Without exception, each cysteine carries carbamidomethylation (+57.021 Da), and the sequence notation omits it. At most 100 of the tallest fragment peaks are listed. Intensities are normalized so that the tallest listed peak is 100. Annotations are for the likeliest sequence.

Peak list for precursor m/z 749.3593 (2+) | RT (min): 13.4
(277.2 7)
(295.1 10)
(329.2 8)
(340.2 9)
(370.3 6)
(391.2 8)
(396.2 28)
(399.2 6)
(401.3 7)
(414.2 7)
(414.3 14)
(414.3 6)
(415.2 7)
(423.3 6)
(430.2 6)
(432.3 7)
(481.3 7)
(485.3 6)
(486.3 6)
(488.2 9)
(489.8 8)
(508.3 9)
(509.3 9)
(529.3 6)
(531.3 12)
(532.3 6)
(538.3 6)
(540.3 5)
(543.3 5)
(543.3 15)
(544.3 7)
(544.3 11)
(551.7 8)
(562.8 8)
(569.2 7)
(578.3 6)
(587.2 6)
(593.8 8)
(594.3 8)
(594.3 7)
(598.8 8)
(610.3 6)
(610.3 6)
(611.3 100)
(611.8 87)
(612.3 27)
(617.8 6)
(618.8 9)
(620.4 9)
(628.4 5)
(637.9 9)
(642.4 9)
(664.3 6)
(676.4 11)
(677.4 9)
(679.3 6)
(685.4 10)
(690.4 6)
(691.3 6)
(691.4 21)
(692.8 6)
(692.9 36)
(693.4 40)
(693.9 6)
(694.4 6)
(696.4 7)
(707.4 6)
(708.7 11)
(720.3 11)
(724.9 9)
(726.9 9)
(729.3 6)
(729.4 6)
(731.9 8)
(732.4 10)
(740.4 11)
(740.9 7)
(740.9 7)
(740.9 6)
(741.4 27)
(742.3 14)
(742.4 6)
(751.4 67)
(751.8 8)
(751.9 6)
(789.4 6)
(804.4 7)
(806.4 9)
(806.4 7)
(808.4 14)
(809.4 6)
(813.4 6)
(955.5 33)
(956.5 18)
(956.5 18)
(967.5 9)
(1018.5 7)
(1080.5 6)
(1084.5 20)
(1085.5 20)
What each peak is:
mz,ion
531.3,y4
808.4,y6 +NY
955.5,y7 +F
1084.5,y8 +E
611.3,y9 2+ +H
692.9,y10 2+ +Y
277.2,b2 +LY
414.3,b3 +H
543.3,b4 +E
690.4,b5 +F
804.4,b6 +N
967.5,b7 +Y
1080.5,b8 +I
618.8,b9 2+ +R
396.2,b3-H2O
676.4,y5-H2O or b10 2+
740.4,p-H2O 2+
544.3,b4 M+1
809.4,y6 M+1
956.5,y7 M+1
Proposed peptide: LYHEFNYIRDQ
Conf.: near certain
Modifications: none; Calculated mass: 1496.7048 Da; Mass error: -0.5 ppm; Cleavages seen: 9 of 10; Cleavage: one end was not made by the enzyme

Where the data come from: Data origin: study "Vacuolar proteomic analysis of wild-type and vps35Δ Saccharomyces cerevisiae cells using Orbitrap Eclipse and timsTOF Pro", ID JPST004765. Species of origin: Saccharomyces cerevisiae. Conditions of this sample: strain: BY4741; material: isolated vacuoles; genotype: vps35 deletion; time: stationary phase. Enzymatic digestion was performed using trypsin. Low-resolution MS/MS; allow 0.5 m/z on fragment masses.